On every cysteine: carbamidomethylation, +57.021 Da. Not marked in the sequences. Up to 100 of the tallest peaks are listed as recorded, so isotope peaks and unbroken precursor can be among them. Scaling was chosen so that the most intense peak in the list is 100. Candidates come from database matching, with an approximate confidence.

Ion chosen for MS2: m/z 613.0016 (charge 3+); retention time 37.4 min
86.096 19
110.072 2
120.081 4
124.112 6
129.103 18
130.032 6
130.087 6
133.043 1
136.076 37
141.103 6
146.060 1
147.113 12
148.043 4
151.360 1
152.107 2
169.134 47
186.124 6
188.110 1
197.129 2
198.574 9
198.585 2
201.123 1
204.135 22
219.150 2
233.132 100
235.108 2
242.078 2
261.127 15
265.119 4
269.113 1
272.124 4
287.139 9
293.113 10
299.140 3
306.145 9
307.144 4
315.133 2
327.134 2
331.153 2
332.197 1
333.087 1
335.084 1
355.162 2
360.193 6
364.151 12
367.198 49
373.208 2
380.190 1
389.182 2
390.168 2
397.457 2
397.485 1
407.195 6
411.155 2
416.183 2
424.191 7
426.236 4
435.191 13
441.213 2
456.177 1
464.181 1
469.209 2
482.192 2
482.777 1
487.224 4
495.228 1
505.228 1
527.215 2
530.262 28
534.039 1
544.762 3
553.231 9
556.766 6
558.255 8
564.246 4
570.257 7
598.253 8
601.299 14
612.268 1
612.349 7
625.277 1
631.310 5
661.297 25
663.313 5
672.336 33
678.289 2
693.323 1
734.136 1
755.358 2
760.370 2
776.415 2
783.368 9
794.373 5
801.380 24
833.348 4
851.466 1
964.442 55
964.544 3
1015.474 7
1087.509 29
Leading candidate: IKELHTEIIVPEGACK [fairly confident]
Mods: only the fixed ones
Elemental formula: C81H137N21O25S
Calculated monoisotopic mass: 1835.9815 Da
Error: +0.8 ppm
Share of listed intensity explained: 12%
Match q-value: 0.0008
Protein: Methyltransferase domain-containing protein (FUT82_05555, A0A0B7GXA0)
Location: 55-70
Measured neutral mass: 1835.983 Da
Fragment assignments: 147.113 y_1, 307.144 y_2, 564.246 y_5, 661.297 y_6, 331.153 y_6²⁺, 760.370 y_7, 851.466 b_7, 426.236 b_7²⁺, 964.544 b_8, 482.777 b_8²⁺, 129.103 y_1-H2O, 130.087 y_1-NH3, 86.096 Imm-L/I, 110.072 Imm-H, 133.043 Imm-C(cam)
Probably co-isolated: M(+15.99)IYEAAYYGK, charge 2, m/z 612.79; its peaks: 204.135 y_2, 261.127 b_2, 367.198 y_3, 424.191 b_3, 530.262 y_4, 553.231 b_4, 601.299 y_5, 672.336 y_6, 801.380 y_7, 964.442 y_8

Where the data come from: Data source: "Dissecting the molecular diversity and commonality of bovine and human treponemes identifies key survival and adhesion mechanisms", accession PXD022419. Sample conditions: organism: Treponema phagedenis; material: cell pellet. Proteins were subjected to digestion with trypsin. The experiment used Q Exactive as its mass spectrometer.